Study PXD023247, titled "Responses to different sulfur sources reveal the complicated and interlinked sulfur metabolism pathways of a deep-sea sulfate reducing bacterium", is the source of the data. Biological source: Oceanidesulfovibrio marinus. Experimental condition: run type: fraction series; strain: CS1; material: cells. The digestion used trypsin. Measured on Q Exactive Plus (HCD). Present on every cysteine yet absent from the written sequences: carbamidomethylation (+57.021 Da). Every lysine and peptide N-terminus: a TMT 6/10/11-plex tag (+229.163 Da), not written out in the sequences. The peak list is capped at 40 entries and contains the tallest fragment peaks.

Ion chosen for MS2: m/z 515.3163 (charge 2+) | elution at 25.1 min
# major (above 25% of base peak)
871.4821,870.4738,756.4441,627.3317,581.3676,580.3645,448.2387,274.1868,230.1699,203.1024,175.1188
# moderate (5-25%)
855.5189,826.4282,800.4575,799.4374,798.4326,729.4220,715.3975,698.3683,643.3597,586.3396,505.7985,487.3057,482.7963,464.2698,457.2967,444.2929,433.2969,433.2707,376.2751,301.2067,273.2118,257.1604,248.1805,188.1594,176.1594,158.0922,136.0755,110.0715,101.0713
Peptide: AGVEGLVR
Conf.: firm, 99%
Elemental formula: C42[13C]4H81N12[15N]O13; Calculated mass: 1028.6181 Da; Precursor mass error: -0.1 ppm; Matched intensity: 46%; Measured neutral mass: 1028.618 Da; Stretches of unproven order: G2-V3
Fragment ions: 158.0922 (y1-NH3), 175.1188 (y1), 230.1699 (intact tag), 257.1604 (y2-NH3), 273.2118 (a1), 274.1868 (y2), 301.2067 (b1), 444.2929 (y4), 457.2967 (b3), 586.3396 (b4), 643.3597 (b5), 729.4220 (y7), 756.4441 (b6), 855.5189 (b7)